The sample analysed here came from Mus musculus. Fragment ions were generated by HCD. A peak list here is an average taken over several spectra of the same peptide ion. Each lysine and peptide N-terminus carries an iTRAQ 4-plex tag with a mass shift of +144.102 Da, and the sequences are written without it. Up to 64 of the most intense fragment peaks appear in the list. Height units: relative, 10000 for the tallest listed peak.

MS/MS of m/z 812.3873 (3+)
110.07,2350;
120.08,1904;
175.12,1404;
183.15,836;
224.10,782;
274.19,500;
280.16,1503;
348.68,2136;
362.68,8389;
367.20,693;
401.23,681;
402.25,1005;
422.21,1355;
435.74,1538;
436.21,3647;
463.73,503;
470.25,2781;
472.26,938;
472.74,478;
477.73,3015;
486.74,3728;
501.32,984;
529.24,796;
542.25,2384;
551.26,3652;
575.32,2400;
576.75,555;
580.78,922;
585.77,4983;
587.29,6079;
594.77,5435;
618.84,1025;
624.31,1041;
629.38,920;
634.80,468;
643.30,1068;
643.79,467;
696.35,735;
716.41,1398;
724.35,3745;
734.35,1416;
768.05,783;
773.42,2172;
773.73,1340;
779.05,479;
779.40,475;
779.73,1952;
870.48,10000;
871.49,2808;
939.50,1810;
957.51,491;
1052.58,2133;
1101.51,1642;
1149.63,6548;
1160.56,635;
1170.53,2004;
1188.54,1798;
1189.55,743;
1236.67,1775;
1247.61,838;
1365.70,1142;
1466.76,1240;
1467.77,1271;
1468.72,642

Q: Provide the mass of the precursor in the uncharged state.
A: First m/z − 1.00728, then × 3: 2434.140 Da.

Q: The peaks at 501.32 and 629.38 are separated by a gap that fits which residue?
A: The residue matching the gap of 128.06 is glutamine (Q), residue mass 128.06.

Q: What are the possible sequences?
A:
  GAQADHFTESPLS[Phospho]PGSQVQVR (confident, 99%)

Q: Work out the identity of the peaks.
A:
mz,ion
175.12,y1
274.19,y2
402.25,y3
501.32,y4
629.38,y5
716.41,y6
773.42,y7
870.48,y8
435.74,y8++
1247.61,y11
624.31,y11++
401.23,b3
472.26,b4
587.29,b5
724.35,b6
362.68,b6++
436.21,b7++
486.74,b8++
1101.51,b9
551.26,b9++
1188.54,b10
594.77,b10++
643.30,b11++
939.50,y9-H3PO4
470.25,y9-H3PO4++
1052.58,y10-H3PO4
1149.63,y11-H3PO4
575.32,y11-H3PO4++
1236.67,y12-H3PO4
618.84,y12-H3PO4++
1365.70,y13-H3PO4
1466.76,y14-H3PO4
477.73,b8-H2O++
542.25,b9-H2O++
1170.53,b10-H2O
585.77,b10-H2O++
734.35,b13-H3PO4++
696.35,a6
779.73,p-H3PO4+++
110.07,imm(H)
120.08,imm(F)
871.49,y8 isotope
1189.55,b10 isotope
1467.77,y14-H3PO4 isotope

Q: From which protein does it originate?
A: Alanyl-tRNA editing protein Aarsd1 (Aarsd1, Q3THG9), residues 76 to 96.

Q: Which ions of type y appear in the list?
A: y1, y2, y3, y4, y5, y6, y7, y8 and y11.